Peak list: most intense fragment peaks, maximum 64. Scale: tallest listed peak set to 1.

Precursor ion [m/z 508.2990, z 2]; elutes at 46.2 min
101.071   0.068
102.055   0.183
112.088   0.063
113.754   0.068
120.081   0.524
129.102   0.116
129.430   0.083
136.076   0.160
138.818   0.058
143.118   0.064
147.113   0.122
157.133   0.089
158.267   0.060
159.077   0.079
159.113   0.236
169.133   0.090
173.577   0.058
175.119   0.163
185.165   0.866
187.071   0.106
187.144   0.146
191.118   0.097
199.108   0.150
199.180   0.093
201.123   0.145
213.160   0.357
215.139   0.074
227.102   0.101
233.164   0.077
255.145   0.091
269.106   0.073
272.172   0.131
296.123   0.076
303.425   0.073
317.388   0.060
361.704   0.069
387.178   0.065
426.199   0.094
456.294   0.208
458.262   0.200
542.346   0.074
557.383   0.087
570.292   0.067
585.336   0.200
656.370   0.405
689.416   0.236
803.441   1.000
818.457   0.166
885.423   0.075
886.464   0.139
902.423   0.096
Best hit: VIFAEAIPR
ID confidence: secure
Modifications: none
Elemental formula: C48H78N12O12
Monoisotopic mass: 1014.5862 Da
Error: -2.7 ppm
Protein: Long-chain-fatty-acid--CoA ligase FadD13 (fadD13, P9WQ37)
Location: 474-482
Organism: Mycobacterium tuberculosis
Observed mass: 1014.583 Da
Order not shown by the fragments: V1-I2, A6-I7
Matched peaks:
803.441	y(7)
185.165	a(2)
120.081	immonium F
656.370	y(6)
213.160	b(2)
456.294	y(4)
585.336	y(5)
102.055	immonium E
175.119	y(1)
272.172	y(2)
255.145	y(2)-17
112.088	immonium R-17

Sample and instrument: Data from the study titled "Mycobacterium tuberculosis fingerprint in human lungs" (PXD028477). Organisms in this study: Homo sapiens and Mycobacterium tuberculosis H37Rv. Sample details: material: exhaled breath condensate; extract: total protein, trypsin digest. Protein digestion was performed with trypsin. The instrument in this experiment was Q Exactive HF-X.